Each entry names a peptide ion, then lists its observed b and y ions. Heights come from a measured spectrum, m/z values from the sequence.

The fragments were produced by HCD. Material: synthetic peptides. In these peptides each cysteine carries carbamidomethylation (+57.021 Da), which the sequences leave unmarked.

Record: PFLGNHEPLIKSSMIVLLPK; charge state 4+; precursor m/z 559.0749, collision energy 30
147.113 : 264 = y1, 244.166 : 635 = y2, 245.128 : 319 = b2, 333.672 : 165 = b6^2+, 357.250 : 77 = y3
358.213 : 66 = b3, 398.193 : 369 = b7^2+, 470.334 : 97 = y4, 559.803 : 999 = b10^2+, 569.402 : 87 = y5
663.724 : 160 = y18^3+, 664.045 : 89 = b18^3+, 666.336 : 107 = b6, 712.747 : 124 = y19^3+, 719.957 : 400 = y13^2+

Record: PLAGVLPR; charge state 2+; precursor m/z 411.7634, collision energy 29
175.119 : 70 = y1, 211.144 : 292 = b2, 272.172 : 25 = y2, 282.181 : 91 = b3, 339.203 : 26 = b4
385.256 : 74 = y3, 484.324 : 31 = y4, 541.346 : 284 = y5, 612.383 : 999 = y6, 725.467 : 323 = y7

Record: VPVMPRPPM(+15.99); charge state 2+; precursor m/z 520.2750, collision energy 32
166.053 : 118 = y1, 197.128 : 712 = b2, 263.106 : 9 = y2, 296.197 : 133 = b3, 307.160 : 32 = y5^2+
360.159 : 59 = y3, 372.680 : 31 = y6^2+, 427.237 : 53 = b4, 470.741 : 419 = y8^2+, 516.260 : 35 = y4
613.313 : 999 = y5, 744.353 : 774 = y6, 843.422 : 491 = y7, 940.474 : 103 = y8

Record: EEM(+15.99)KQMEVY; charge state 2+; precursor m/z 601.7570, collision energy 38
182.081 : 999 = y1, 259.092 : 77 = b2, 281.150 : 203 = y2, 331.644 : 25 = b5^2+, 397.165 : 17 = b6^2+
406.128 : 75 = b3, 534.223 : 62 = b4, 662.281 : 130 = b5, 793.322 : 91 = b6, 797.386 : 14 = y6
922.365 : 60 = b7

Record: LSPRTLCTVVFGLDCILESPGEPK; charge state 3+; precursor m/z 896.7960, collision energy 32
147.113 : 99 = y1, 187.108 : 25 = y3^2+, 201.123 : 163 = b2, 244.166 : 999 = y2, 430.230 : 51 = y4
465.247 : 125 = b8^2+, 514.781 : 156 = b9^2+, 527.282 : 847 = y5, 555.325 : 70 = b5, 564.316 : 136 = b10^2+
614.314 : 687 = y6, 666.361 : 119 = b12^2+, 668.409 : 41 = b6, 743.357 : 467 = y7, 780.416 : 51 = b14^2+
828.440 : 136 = b7, 856.441 : 659 = y8, 860.431 : 46 = b15^2+, 929.487 : 229 = b8, 969.525 : 199 = y9
1028.556 : 496 = b9, 1127.624 : 611 = b10, 1129.556 : 233 = y10, 1244.583 : 272 = y11, 1274.693 : 203 = b11
1288.148 : 56 = y23^2+, 1331.714 : 195 = b12, 1414.688 : 157 = y13, 1444.798 : 65 = b13, 1559.825 : 91 = b14
1561.757 : 153 = y14

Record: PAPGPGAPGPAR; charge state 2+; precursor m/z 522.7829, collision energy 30
169.097 : 116 = b2, 175.119 : 27 = y1, 266.150 : 11 = b3, 323.171 : 27 = b4, 361.701 : 229 = y8^2+
390.212 : 51 = y9^2+, 400.230 : 7 = y4, 438.738 : 999 = y10^2+, 474.257 : 94 = y11^2+, 497.283 : 182 = y5
548.283 : 10 = b7, 568.320 : 15 = y6, 625.342 : 26 = y7, 722.394 : 59 = y8, 779.416 : 81 = y9
876.469 : 130 = y10

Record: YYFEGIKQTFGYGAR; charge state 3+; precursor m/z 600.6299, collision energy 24
175.119 : 6 = y1, 303.178 : 28 = y3, 327.134 : 174 = b2, 335.669 : 15 = y6^2+, 386.193 : 4 = y7^2+
466.241 : 31 = y4, 474.202 : 28 = b3, 514.270 : 59 = y9^2+, 515.256 : 7 = b8^2+, 523.262 : 165 = y5
565.779 : 12 = b9^2+, 570.812 : 20 = y10^2+, 599.322 : 142 = y11^2+, 603.245 : 13 = b4, 639.314 : 6 = b10^2+
660.266 : 5 = b5, 663.844 : 166 = y12^2+, 670.331 : 69 = y6, 737.378 : 999 = y13^2+, 771.378 : 49 = y7
773.350 : 19 = b6, 818.910 : 176 = y14^2+, 899.437 : 42 = y8, 1027.532 : 17 = y9, 1029.504 : 12 = b8
1130.552 : 19 = b9

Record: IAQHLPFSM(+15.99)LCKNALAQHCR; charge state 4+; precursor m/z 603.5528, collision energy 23
175.119 : 69 = y1, 185.128 : 144 = b2, 236.608 : 42 = y3^2+, 300.637 : 43 = y4^2+, 313.187 : 112 = b3
335.150 : 36 = y2, 336.156 : 129 = y5^2+, 450.246 : 95 = b4, 472.209 : 155 = y3, 506.576 : 55 = y12^3+
521.263 : 54 = b9^2+, 535.587 : 70 = y13^3+, 543.274 : 130 = b14^3+, 549.285 : 55 = y9^2+, 563.330 : 186 = b5
577.805 : 53 = b10^2+, 604.648 : 999 = b16^3+, 616.960 : 562 = y15^3+, 629.301 : 113 = y10^2+, 654.655 : 236 = y16^3+
671.304 : 192 = y5, 685.843 : 88 = y11^2+, 700.341 : 280 = y17^3+, 743.028 : 128 = y18^3+, 766.707 : 63 = y19^3+
814.408 : 174 = b14^2+, 870.950 : 83 = b15^2+, 876.411 : 53 = y14^2+

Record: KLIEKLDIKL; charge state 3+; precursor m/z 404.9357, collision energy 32
132.102 : 448 = y1, 242.186 : 433 = b2, 260.197 : 999 = y2, 355.270 : 157 = b3, 365.247 : 61 = y6^2+
373.281 : 343 = y3, 420.763 : 199 = b7^2+, 429.768 : 71 = y7^2+, 477.305 : 41 = b8^2+, 484.313 : 314 = b4
486.310 : 142 = y8^2+, 488.308 : 412 = y4, 542.852 : 123 = y9^2+, 601.392 : 165 = y5, 612.408 : 115 = b5
725.492 : 26 = b6, 729.487 : 211 = y6, 840.519 : 264 = b7, 858.529 : 432 = y7, 953.603 : 54 = b8
971.614 : 121 = y8

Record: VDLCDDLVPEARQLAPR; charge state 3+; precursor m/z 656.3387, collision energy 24
175.119 : 10 = y1, 215.103 : 242 = b2, 272.172 : 9 = y2, 328.187 : 154 = b3, 343.209 : 8 = y3
370.730 : 5 = y6^2+, 406.248 : 90 = y7^2+, 456.293 : 8 = y4, 488.217 : 69 = b4, 519.296 : 972 = y9^2+
568.830 : 341 = y10^2+, 584.352 : 6 = y5, 603.244 : 63 = b5, 625.372 : 251 = y11^2+, 682.886 : 341 = y12^2+
718.271 : 40 = b6, 740.399 : 975 = y13^2+, 820.415 : 999 = y14^2+, 831.355 : 61 = b7, 876.957 : 428 = y15^2+
930.424 : 73 = b8, 934.470 : 334 = y16^2+

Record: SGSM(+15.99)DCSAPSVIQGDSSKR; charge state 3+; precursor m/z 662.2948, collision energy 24
145.061 : 76 = b2, 175.119 : 110 = y1, 232.093 : 84 = b3, 379.128 : 127 = b4, 389.196 : 160 = y7^2+
445.738 : 233 = y8^2+, 494.155 : 163 = b5, 495.272 : 62 = y9^2+, 587.315 : 612 = y11^2+, 592.305 : 100 = y5
622.833 : 285 = y12^2+, 649.326 : 589 = y6, 666.349 : 601 = y13^2+, 746.365 : 590 = y14^2+, 777.385 : 440 = y7
803.878 : 999 = y15^2+, 812.255 : 155 = b8, 877.396 : 246 = y16^2+, 890.469 : 195 = y8, 920.912 : 117 = y17^2+
1095.408 : 160 = b11

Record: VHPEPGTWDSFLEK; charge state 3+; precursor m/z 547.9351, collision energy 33
147.113 : 192 = y1, 237.135 : 999 = b2, 276.155 : 187 = y2, 280.645 : 29 = b5^2+, 309.156 : 15 = b6^2+
334.187 : 14 = b3, 359.680 : 27 = b7^2+, 389.239 : 176 = y3, 452.719 : 8 = b8^2+, 462.727 : 29 = y7^2+
463.230 : 350 = b4, 513.251 : 11 = y8^2+, 536.308 : 126 = y4, 590.288 : 42 = y10^2+, 617.304 : 211 = b6
623.340 : 446 = y5, 718.352 : 237 = b7, 738.367 : 848 = y6, 748.346 : 11 = b13^2+, 904.431 : 12 = b8
924.446 : 305 = y7, 1025.494 : 27 = y8, 1082.515 : 26 = y9, 1106.490 : 12 = b10, 1179.568 : 21 = y10

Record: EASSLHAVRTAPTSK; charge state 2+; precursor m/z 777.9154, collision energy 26
234.145 : 123 = y2, 432.245 : 999 = y4, 503.282 : 96 = y5, 534.301 : 478 = y10^2+, 625.294 : 472 = b6
634.359 : 109 = y12^2+, 661.347 : 272 = b13^2+, 677.875 : 351 = y13^2+, 696.331 : 129 = b7, 704.863 : 396 = b14^2+
713.394 : 396 = y14^2+, 760.431 : 662 = y7, 795.400 : 148 = b8, 859.500 : 343 = y8, 930.537 : 574 = y9
1052.548 : 88 = b10, 1067.596 : 596 = y10, 1123.585 : 858 = b11

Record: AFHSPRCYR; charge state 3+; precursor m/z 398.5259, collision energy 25
175.119 : 15 = y1, 219.113 : 36 = b2, 327.661 : 1 = y4^2+, 338.182 : 5 = y2, 356.172 : 31 = b3
376.187 : 65 = y5^2+, 419.703 : 339 = y6^2+, 443.204 : 5 = b4, 488.233 : 999 = y7^2+, 498.213 : 9 = y3
510.229 : 2 = b8^2+, 561.767 : 168 = y8^2+, 751.367 : 5 = y5, 838.399 : 2 = y6